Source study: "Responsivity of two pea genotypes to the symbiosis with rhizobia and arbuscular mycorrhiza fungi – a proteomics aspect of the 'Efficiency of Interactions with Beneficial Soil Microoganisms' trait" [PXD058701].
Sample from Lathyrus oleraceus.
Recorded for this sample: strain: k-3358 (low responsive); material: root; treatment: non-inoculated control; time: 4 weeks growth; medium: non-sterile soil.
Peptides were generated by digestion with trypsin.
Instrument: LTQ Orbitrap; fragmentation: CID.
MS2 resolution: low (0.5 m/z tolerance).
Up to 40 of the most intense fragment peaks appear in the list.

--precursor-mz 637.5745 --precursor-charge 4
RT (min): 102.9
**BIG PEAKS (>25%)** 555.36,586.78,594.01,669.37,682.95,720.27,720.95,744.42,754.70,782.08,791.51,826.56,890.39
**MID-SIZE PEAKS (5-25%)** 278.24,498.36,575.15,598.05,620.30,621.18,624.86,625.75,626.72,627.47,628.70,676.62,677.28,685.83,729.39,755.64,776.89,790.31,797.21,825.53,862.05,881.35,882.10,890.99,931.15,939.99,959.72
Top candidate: SAWMTDEEFGREIVAGVNPGLIR [90%]
Calculated mass: 2546.2588 Da; Mass error: +4.0 ppm; Backbone bonds with an ion: 8 of 22; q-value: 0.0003; Taxon: Pisum sativum; Precursor neutral mass: 2546.269 Da; Order not fixed by the main ion series: S1-A2, W3-E12, P19-R23
What each peak is:
278.24  y5^2
498.36  y10^2
555.36  y5
669.37  y6
720.27  b12^2
776.89  b13^2
797.21  y21^3
825.53  y8
826.56  b14^2
862.05  b15^2
890.39  b16^2
931.15  b17-H2O^2
939.99  b17^2